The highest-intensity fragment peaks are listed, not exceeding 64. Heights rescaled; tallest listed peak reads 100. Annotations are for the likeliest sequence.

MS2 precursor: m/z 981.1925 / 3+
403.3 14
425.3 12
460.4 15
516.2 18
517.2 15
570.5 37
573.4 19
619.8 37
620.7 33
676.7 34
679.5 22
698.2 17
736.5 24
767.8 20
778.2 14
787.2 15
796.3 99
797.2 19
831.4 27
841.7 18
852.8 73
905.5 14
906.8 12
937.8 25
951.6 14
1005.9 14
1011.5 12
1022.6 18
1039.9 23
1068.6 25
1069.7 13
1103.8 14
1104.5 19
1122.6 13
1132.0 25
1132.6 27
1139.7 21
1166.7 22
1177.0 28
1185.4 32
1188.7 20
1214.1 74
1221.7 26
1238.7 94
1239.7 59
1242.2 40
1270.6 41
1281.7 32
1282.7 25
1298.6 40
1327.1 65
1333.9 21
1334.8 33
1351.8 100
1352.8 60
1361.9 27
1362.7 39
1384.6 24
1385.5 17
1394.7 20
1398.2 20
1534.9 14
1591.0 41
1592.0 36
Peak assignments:
403.3  y3 +LDR
516.2  y4 +L
679.5  y5 +Y
1022.6  y8 +TNQ
1281.7  y10 +D[+57.0215]S
1394.7  y11 +I
1591.0  y13 +PV
796.3  y13++
852.8  y14++ +L
937.8  y16++ +AV
1068.6  b11
1139.7  b12 +A
1238.7  b13 +V
619.8  b13++
1351.8  b14 +L
676.7  b14++
831.4  b17++ +PVI
1011.5  b20++ +D[+57.0215]ST
1214.1  b23++ +NQY
1270.6  b24++ +L
1327.1  b25++ +L
1384.6  b26++ +D
1122.6  b12-NH3
951.6  b10-H2O or b19-H2O++
1069.7  b11 M+1
1239.7  b13 M+1
1282.7  y10 M+1
1352.8  b14 M+1
1592.0  y13 M+1
Ranking:
1. QILGQLDGGSVAVLPVID[+57.0215]STNQYLLDR (20%)
2. QILGQLDGGSVAVLPVIDSTNQYLLD[+57.0215]R (10%)
3. something unlisted (70%)
Precursor neutral mass: 2940.556 Da

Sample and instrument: Taxonomy: Homo sapiens. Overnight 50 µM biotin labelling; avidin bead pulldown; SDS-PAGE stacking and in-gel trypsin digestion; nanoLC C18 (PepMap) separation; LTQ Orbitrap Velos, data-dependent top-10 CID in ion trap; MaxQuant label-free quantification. Proteolysis: trypsin. The instrument in this experiment was LTQ Orbitrap Velos. Fragment tolerance: 0.5 m/z.